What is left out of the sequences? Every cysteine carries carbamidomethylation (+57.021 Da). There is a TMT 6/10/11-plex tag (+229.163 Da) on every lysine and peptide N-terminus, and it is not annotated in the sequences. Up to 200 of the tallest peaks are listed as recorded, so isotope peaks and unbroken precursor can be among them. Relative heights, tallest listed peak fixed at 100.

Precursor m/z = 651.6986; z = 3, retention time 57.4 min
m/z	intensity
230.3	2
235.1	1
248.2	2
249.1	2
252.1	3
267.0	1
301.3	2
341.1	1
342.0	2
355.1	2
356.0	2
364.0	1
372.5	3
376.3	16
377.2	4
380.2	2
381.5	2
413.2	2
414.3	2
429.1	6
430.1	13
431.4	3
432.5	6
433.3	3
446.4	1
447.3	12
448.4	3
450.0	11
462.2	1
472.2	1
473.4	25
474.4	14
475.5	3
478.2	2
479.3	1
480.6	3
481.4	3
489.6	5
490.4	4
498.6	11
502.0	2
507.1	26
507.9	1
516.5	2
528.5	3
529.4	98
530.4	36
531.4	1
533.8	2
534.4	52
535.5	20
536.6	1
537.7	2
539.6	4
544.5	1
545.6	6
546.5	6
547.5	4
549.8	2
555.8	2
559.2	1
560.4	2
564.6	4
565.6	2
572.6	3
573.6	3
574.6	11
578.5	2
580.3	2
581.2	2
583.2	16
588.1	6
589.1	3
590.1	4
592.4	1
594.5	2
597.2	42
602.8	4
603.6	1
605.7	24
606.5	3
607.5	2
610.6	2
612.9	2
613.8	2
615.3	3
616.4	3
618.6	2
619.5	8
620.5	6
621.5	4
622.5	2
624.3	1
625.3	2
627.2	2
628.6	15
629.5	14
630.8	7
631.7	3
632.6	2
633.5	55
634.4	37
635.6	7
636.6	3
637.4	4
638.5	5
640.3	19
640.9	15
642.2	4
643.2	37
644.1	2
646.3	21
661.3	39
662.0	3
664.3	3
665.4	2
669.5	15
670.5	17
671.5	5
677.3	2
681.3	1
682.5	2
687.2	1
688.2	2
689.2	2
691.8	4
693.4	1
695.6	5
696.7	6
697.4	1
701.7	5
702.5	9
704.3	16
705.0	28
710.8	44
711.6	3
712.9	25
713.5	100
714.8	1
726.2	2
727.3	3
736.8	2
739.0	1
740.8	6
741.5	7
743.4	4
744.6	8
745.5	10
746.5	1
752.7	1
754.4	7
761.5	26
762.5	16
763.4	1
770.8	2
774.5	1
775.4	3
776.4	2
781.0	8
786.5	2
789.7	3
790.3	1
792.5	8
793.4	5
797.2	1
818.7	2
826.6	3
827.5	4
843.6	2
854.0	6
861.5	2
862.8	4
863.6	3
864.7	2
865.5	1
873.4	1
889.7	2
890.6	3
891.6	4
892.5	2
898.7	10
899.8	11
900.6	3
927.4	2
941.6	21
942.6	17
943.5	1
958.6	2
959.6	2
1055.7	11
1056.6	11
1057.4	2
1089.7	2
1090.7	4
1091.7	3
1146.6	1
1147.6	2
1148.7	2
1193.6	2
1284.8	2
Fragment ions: y(1) +K 376.3, y(2) +A 447.3, y(3) +S 534.4, y(4) +V 633.5, y(5) +Q 761.5, y(6) +H 898.7, y(6)(2+) 450.0, y(7)(2+) +N 507.1, y(11)(2+) 712.9, b(1) +A 301.3, b(3) +LD 529.4, b(5) +PS 713.5, b(6) +L 826.6, b(7) +D 941.6, b(8) +N 1055.7, b(9)(2+) +H 597.2, b(10)(2+) +Q 661.3, b(11)(2+) +V 710.8, y(5)-NH3 744.6, y(1) M+1 377.2, y(2) M+1 448.4, b(3) M+1 530.4, y(3) M+1 535.5, y(5) M+1 762.5
Match: ALDPSLDNHQVSAK
Confidence: firm
Runners-up: -
Modified residues: only the fixed ones; Theoretical neutral mass: 1952.0733 Da; Share of listed intensity explained: 45%; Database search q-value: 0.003; Source protein: Pre-mRNA-processing factor 17 (CDC40, O60508); Protein positions: 138-151; Protein's organism: Homo sapiens; Residues whose order the peaks leave open: L2-D3, P4-S5

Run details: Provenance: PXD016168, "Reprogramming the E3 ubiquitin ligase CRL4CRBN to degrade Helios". Species sampled: Homo sapiens. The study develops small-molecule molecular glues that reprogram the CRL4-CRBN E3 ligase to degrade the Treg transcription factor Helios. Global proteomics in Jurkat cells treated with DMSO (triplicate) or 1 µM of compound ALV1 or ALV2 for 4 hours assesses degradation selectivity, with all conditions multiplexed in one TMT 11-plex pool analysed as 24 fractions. Experimental condition: run type: fraction series; strain: Jurkat; material: cells; health: T-cell acute lymphoblastic leukemia cell line; time: 4 hours; tmt channels: vehicle (DMSO) x3, ALV1 1 µM, ALV2 1 µM; fraction: 14. The peptides come from proteins digested with trypsin. Note that the data were acquired on Orbitrap Fusion Lumos with CID fragmentation. MS2 resolution: low (0.5 m/z tolerance).